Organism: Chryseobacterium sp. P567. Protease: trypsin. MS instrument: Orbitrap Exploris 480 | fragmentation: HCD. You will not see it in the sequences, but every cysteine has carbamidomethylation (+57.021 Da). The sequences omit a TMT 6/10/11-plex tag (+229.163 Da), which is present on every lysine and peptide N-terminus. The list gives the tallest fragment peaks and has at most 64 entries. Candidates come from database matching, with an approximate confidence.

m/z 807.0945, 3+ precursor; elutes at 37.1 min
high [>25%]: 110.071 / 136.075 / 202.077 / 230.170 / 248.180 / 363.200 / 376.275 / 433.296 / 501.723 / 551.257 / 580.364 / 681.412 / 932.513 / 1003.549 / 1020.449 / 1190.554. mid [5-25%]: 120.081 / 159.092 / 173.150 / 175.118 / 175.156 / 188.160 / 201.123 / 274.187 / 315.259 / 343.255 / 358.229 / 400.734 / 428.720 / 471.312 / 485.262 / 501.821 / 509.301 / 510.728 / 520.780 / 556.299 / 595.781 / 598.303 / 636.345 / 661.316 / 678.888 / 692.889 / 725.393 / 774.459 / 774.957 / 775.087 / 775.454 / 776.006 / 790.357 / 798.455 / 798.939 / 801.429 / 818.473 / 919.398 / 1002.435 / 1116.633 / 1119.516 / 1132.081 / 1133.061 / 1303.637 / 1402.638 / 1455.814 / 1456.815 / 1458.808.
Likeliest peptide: AMNDEETVALIAGGHTFGK (confidence 99%)
Molecular formula: C100[13C]8H173N25[15N]2O33S | Theoretical neutral mass: 2418.2619 Da | Precursor error: -0.1 ppm | Share of listed intensity explained: 44% | Bonds covered: 14 of 18 | Observed mass: 2418.262 Da | Specificity: one end was not made by the enzyme
Peak identities:
- tag ion, 230.170
- imm(H), 110.071
- y1, 376.275
- y3, 580.364
- y4, 681.412
- b9, 1190.554
- b7, 1020.449
- y7, 932.513
- y8, 1003.549
- y2, 433.296
- imm(F), 120.081
- b6, 919.398
- b7-H2O, 1002.435
- b10, 1303.637
- b8, 1119.516
- b4, 661.316
- b5, 790.357
- y9, 1116.633
- y5-H2O++, 400.734
- y5, 818.473